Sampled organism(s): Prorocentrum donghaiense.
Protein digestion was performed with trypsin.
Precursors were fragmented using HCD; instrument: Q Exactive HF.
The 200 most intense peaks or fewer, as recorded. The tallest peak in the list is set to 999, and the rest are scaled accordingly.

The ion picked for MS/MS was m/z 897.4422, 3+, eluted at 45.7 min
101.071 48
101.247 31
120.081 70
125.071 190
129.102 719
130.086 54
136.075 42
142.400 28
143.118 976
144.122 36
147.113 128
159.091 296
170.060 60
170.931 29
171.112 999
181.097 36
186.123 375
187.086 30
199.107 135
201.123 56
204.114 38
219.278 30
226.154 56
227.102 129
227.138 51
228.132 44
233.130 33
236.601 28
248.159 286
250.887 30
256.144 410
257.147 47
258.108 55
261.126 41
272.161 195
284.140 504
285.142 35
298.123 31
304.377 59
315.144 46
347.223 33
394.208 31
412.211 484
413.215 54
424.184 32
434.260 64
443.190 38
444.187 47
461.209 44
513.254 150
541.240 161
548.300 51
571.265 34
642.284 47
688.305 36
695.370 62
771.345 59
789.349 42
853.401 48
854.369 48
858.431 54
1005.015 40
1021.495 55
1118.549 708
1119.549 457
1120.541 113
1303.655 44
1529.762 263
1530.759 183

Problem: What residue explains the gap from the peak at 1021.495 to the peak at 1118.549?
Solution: Subtraction gives 97.054, which matches the residue mass of proline (P) (97.053).

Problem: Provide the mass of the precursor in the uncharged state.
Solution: 2689.305 Da, found by subtracting 1.00728 from the m/z and multiplying the difference by 3.

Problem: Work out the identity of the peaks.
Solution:
ion	m/z
y1 +K	147.113
y2 +T	248.159
y3 +V	347.223
y4 +S	434.260
y5 +N	548.300
y6 +F	695.370
y7 +Y	858.431
y8 +Y	1021.495
y9 +P	1118.549
y11 +GK	1303.655
y13 +PE	1529.762
b2 +AV	171.112
b3 +T	272.161
y1-H2O	129.102
y1-NH3	130.086
a2	143.118
internal TP-H2O	181.097
internal GK	186.123
internal TP	199.107
internal VT	201.123
internal KP	226.154
internal PE	227.102
internal PW-CO	256.144
internal QE	258.108
internal PW	284.140
internal WQ	315.144
internal PYY	424.184
internal WQE	444.187
internal PWQE	541.240
internal PWQEF	688.305
internal PWQEFT	789.349
Imm-Q	101.071
Imm-F	120.081
Imm-Y	136.075
Imm-W	159.091
a2 isotope	144.122
internal PW-CO isotope	257.147
internal PW isotope	285.142
y9 isotope	1119.549
y13 isotope	1530.759

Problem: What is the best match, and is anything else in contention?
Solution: AVTPWQEFTTPEGKPYYFNSVTK
Certainty: 99%
Close rivals: none in contention

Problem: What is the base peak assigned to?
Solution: m/z 171.112 is b2: the first 2 residues (AV), charge 1+.

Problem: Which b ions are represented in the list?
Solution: b2 and b3.

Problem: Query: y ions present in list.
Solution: y1, y2, y3, y4, y5, y6, y7, y8, y9, y11 and y13.

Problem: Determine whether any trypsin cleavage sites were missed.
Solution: No, none.